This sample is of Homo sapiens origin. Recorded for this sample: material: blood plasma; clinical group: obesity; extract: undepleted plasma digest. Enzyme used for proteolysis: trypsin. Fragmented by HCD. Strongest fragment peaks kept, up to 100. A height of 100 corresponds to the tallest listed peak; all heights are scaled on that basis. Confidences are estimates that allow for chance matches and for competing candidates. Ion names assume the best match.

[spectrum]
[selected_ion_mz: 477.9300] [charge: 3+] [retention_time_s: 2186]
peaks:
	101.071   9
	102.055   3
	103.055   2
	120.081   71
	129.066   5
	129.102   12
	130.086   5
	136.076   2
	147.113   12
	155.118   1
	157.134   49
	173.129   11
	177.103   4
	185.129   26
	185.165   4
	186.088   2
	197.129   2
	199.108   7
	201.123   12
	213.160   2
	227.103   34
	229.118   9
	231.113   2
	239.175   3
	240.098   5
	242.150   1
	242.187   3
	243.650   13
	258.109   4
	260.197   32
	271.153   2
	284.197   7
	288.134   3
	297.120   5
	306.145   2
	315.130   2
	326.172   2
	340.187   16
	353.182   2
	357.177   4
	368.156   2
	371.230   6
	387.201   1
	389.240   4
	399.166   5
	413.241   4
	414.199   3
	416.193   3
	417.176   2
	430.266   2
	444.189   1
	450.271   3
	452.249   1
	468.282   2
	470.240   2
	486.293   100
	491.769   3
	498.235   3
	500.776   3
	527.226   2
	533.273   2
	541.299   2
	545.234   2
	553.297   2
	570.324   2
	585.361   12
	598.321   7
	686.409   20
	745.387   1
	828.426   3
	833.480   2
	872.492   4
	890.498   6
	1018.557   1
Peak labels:
* 147.113 = y1
* 260.197 = y2
* 389.240 = y3
* 486.293 = y4
* 243.650 = y4++
* 585.361 = y5
* 686.409 = y6
* 833.480 = y7
* 890.498 = y8
* 1018.557 = y9
* 185.129 = b2
* 284.197 = b3
* 413.241 = b4
* 541.299 = b5
* 598.321 = b6
* 745.387 = b7
* 129.102 = y1-H2O
* 130.086 = y1-NH3
* 242.187 = y2-H2O
* 371.230 = y3-H2O
* 468.282 = y4-H2O
* 872.492 = y8-H2O
* 500.776 = y9-H2O++
* 828.426 = b8-H2O
* 157.134 = a2
* 570.324 = a6
* 173.129 = int TV-CO
* 185.165 = int LV-CO
* 186.088 = int QG
* 197.129 = int VP
* 199.108 = int PE-CO
* 201.123 = int TV
* 213.160 = int LV
* 227.103 = int PE
* 229.118 = int VE
* 240.098 = int EQ-H2O
* 258.109 = int EQ
* 288.134 = int GFT-H2O
* 297.120 = int EQG-H2O
* 306.145 = int GFT
* 315.130 = int EQG
* 326.172 = int VPE
* 340.187 = int PEI
* 357.177 = int VEQ
* 414.199 = int VEQG
* 101.071 = immonium Q
* 102.055 = immonium E
* 120.081 = immonium F
Peptide call: ALVEQGFTVPEIK picked at isotope +1
Confidence in the match: high, 90%
Elemental formula: C66H107N15O20 | Calculated mass: 1429.7817 Da | Bonds covered: 11 of 12 | From protein: Apolipoprotein B-100 (APOB, P04114) | Measured neutral mass: 1430.768 Da (M+1 peak)